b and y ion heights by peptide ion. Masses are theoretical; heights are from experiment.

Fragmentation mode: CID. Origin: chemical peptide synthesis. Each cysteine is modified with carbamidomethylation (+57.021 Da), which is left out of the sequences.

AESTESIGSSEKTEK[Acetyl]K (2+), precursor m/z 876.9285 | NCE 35
• 1606.744 [7.0] = b15
• 1552.770 [1.0] = y14
• 1436.639 [22.0] = b14
• 1364.690 [4.0] = y12
• 1307.596 [6.0] = b13
• 1235.648 [27.0] = y11
• 1206.548 [2.0] = b12
• 1148.616 [16.0] = y10
• 1078.453 [3.0] = b11
• 1035.532 [100.0] = y9
• 978.510 [22.0] = y8
• 891.478 [15.0] = y7
• 862.379 [1.0] = b9
• 841.410 [6.0] = y15++
• 804.446 [6.0] = y6
• 776.889 [41.0] = y14++
• 775.347 [1.0] = b8
• 733.373 [12.0] = y13++
• 718.823 [2.0] = b14++
• 718.325 [2.0] = b7
• 675.404 [16.0] = y5
• 618.328 [8.0] = y11++
• 605.241 [3.0] = b6
• 574.812 [3.0] = y10++
• 547.309 [11.0] = y4
• 518.209 [5.0] = b5
• 489.759 [1.0] = y8++
• 446.261 [3.0] = y3
• 317.218 [14.0] = y2

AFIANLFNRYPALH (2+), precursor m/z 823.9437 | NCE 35
• 1491.811 [100.0] = b13
• 1428.775 [1.0] = y12
• 1378.727 [25.0] = b12
• 1315.691 [8.0] = y11
• 1307.690 [4.0] = b11
• 1244.653 [14.0] = y10
• 1210.637 [75.0] = b10
• 1130.611 [12.0] = y9
• 1047.573 [31.0] = b9
• 1017.526 [45.0] = y8
• 891.472 [2.0] = b8
• 870.458 [21.0] = y7
• 788.425 [6.0] = y13++
• 777.429 [5.0] = b7
• 756.415 [17.0] = y6
• 746.409 [9.0] = b13++
• 714.891 [13.0] = y12++
• 689.867 [15.0] = b12++
• 658.349 [14.0] = y11++
• 654.348 [7.0] = b11++
• 630.361 [7.0] = b6
• 622.830 [8.0] = y10++
• 605.822 [5.0] = b10++
• 600.314 [16.0] = y5
• 524.290 [6.0] = b9++
• 517.277 [3.0] = b5
• 437.251 [34.0] = y4
• 403.234 [2.0] = b4
• 340.198 [1.0] = y3
• 332.197 [6.0] = b3
• 269.161 [6.0] = y2

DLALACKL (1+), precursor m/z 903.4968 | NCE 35
• 788.470 [100.0] = y7
• 772.402 [71.0] = b7
• 675.386 [45.0] = y6
• 644.307 [79.0] = b6
• 604.349 [48.0] = y5
• 491.265 [44.0] = y4
• 484.277 [49.0] = b5
• 420.228 [66.0] = y3
• 413.239 [21.0] = b4
• 300.155 [25.0] = b3
• 260.197 [4.0] = y2

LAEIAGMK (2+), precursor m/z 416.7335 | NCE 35
• 719.376 [17.0] = y7
• 686.354 [2.0] = b7
• 648.339 [100.0] = y6
• 519.296 [18.0] = y5
• 498.292 [3.0] = b5
• 427.255 [2.0] = b4
• 406.212 [9.0] = y4
• 335.175 [7.0] = y3
• 314.171 [9.0] = b3
• 185.128 [32.0] = b2

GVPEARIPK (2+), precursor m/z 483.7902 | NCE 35
• 810.483 [5.0] = y7
• 723.415 [2.0] = b7
• 584.388 [2.0] = y5
• 405.745 [100.0] = y7++
• 244.166 [1.0] = y2

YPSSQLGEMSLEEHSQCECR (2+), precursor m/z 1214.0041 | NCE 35
• 1992.821 [2.0] = y16
• 1963.816 [5.0] = b17
• 1864.762 [34.0] = y15
• 1803.785 [21.0] = b16
• 1751.678 [93.0] = y14
• 1694.657 [22.0] = y13
• 1675.727 [15.0] = b15
• 1588.695 [57.0] = b14
• 1565.614 [79.0] = y12
• 1451.636 [20.0] = b13
• 1434.574 [91.0] = y11
• 1347.542 [42.0] = y10
• 1322.593 [20.0] = b12
• 1234.458 [65.0] = y9
• 1193.551 [7.0] = b11
• 1132.472 [37.0] = y19++
• 1126.948 [2.0] = b19++
• 1105.415 [87.0] = y8
• 1083.946 [100.0] = y18++
• 1080.467 [5.0] = b10
• 1046.933 [3.0] = b18++
• 1040.430 [55.0] = y17++
• 996.914 [6.0] = y16++
• 993.435 [11.0] = b9
• 982.412 [1.0] = b17++
• 976.372 [98.0] = y7
• 932.885 [11.0] = y15++
• 902.396 [1.0] = b16++
• 876.343 [7.0] = y14++
• 862.394 [10.0] = b8
• 847.832 [5.0] = y13++
• 839.313 [94.0] = y6
• 794.851 [2.0] = b14++
• 783.311 [3.0] = y12++
• 752.281 [17.0] = y5
• 733.352 [5.0] = b7
• 717.790 [1.0] = y11++
• 676.330 [9.0] = b6
• 624.223 [23.0] = y4
• 563.246 [7.0] = b5
• 464.192 [3.0] = y3
• 435.187 [2.0] = b4

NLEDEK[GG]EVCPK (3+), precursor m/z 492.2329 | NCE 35
• 680.824 [9.0] = y10++
• 632.307 [9.0] = y5
• 624.282 [100.0] = y9++
• 601.246 [2.0] = b5
• 503.265 [9.0] = y4
• 502.247 [2.0] = y7++
• 472.204 [6.0] = b4
• 437.726 [5.0] = y6++
• 422.196 [2.0] = b6++
• 404.196 [7.0] = y3
• 357.177 [2.0] = b3
• 244.166 [3.0] = y2
• 228.134 [8.0] = b2
• 202.602 [4.0] = y3++

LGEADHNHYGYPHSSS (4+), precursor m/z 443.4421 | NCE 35
• 736.303 [2.0] = y13++
• 734.310 [3.0] = y7
• 677.289 [2.0] = y6
• 629.268 [2.0] = b11++
• 555.906 [5.0] = b15+++
• 553.226 [100.0] = y15+++
• 547.736 [28.0] = b10++
• 534.219 [10.0] = y14+++
• 526.896 [5.0] = b14+++
• 519.225 [1.0] = b9++
• 514.226 [5.0] = y5
• 497.885 [3.0] = b13+++
• 491.204 [3.0] = y13+++
• 486.219 [1.0] = b5
• 449.190 [1.0] = y8++
• 437.694 [3.0] = b8++
• 429.183 [6.0] = y11+++
• 419.848 [3.0] = b11+++
• 417.173 [8.0] = y4
• 365.493 [3.0] = b10+++
• 346.486 [2.0] = b9+++
• 171.113 [1.0] = b2

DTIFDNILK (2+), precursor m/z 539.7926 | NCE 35
• 932.472 [7.0] = b8
• 862.503 [35.0] = y7
• 819.388 [3.0] = b7
• 749.419 [100.0] = y6
• 602.351 [21.0] = y5
• 592.261 [2.0] = b5
• 487.324 [5.0] = y4
• 482.279 [1.0] = y8++
• 477.234 [7.0] = b4
• 431.755 [23.0] = y7++
• 330.166 [11.0] = b3
• 260.197 [4.0] = y2
• 217.082 [12.0] = b2

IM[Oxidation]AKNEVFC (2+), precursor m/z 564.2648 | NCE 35
• 1014.438 [3.3] = y8
• 949.481 [76.7] = b8
• 867.403 [63.3] = y7
• 802.413 [94.4] = b7
• 796.366 [8.9] = y6
• 703.344 [8.9] = b6
• 668.271 [3.3] = y5
• 507.723 [11.1] = y8++
• 475.244 [16.7] = b8++
• 460.259 [7.8] = b4
• 434.205 [2.2] = y7++
• 425.185 [6.7] = y3
• 401.710 [8.9] = b7++
• 398.687 [2.2] = y6++
• 332.164 [7.8] = b3
• 326.117 [100.0] = y2
• 287.655 [1.1] = b5++
• 261.127 [15.6] = b2
• 179.048 [43.3] = y1

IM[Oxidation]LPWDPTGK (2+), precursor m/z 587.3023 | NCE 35
• 1060.513 [1.0] = y9
• 913.478 [57.0] = y8
• 800.394 [100.0] = y7
• 772.370 [18.0] = b6
• 703.341 [3.0] = y6
• 657.343 [2.0] = b5
• 530.760 [5.0] = y9++
• 517.262 [5.0] = y5
• 457.243 [4.0] = y8++
• 402.235 [27.0] = y4
• 400.701 [2.0] = y7++
• 374.211 [37.0] = b3
• 261.127 [37.0] = b2

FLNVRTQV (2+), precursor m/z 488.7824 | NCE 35
• 859.478 [6.0] = b7
• 829.489 [3.0] = y7
• 731.420 [5.0] = b6
• 716.405 [100.0] = y6
• 630.372 [12.0] = b5
• 602.362 [17.0] = y5
• 503.294 [22.0] = y4
• 474.271 [8.0] = b4
• 430.243 [43.0] = b7++
• 415.248 [3.0] = y7++
• 375.203 [14.0] = b3
• 358.706 [3.0] = y6++
• 347.193 [7.0] = y3
• 261.160 [32.0] = b2
• 246.145 [1.0] = y2

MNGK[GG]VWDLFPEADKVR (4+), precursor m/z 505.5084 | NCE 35
• 830.398 [2.0] = b6
• 814.442 [5.0] = y7
• 737.888 [4.0] = y12++
• 717.389 [2.0] = y6
• 716.340 [1.0] = b11++
• 688.354 [26.0] = y11++
• 651.819 [4.0] = b10++
• 644.318 [21.0] = b5
• 629.995 [44.0] = y15+++
• 603.292 [4.0] = b9++
• 595.314 [100.0] = y10++
• 591.981 [51.0] = y14+++
• 588.346 [6.0] = y5
• 582.615 [1.0] = b14+++
• 572.974 [5.0] = y13+++
• 545.250 [5.0] = b4
• 537.801 [31.0] = y9++
• 529.758 [5.0] = b8++
• 517.309 [2.0] = y4
• 492.261 [15.0] = y12+++
• 481.259 [51.0] = y8++
• 473.216 [18.0] = b7++
• 459.238 [48.0] = y11+++
• 415.703 [15.0] = b6++
• 407.725 [44.0] = y7++
• 402.282 [6.0] = y3
• 397.212 [4.0] = y10+++
• 359.198 [4.0] = y6++
• 322.663 [7.0] = b5++
• 321.175 [1.0] = y8+++
• 303.112 [2.0] = b3
• 294.677 [4.0] = y5++
• 246.091 [6.0] = b2
• 201.645 [4.0] = y3++

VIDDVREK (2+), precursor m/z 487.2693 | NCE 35
• 874.463 [6.0] = y7
• 827.426 [8.0] = b7
• 761.379 [100.0] = y6
• 698.383 [3.0] = b6
• 646.352 [20.0] = y5
• 531.325 [27.0] = y4
• 443.214 [15.0] = b4
• 437.735 [52.0] = y7++
• 432.257 [7.0] = y3
• 414.217 [3.0] = b7++
• 381.193 [33.0] = y6++
• 328.187 [9.0] = b3
• 323.680 [2.0] = y5++
• 276.155 [2.0] = y2
• 266.166 [2.0] = y4++
• 213.160 [18.0] = b2
• 147.113 [2.0] = y1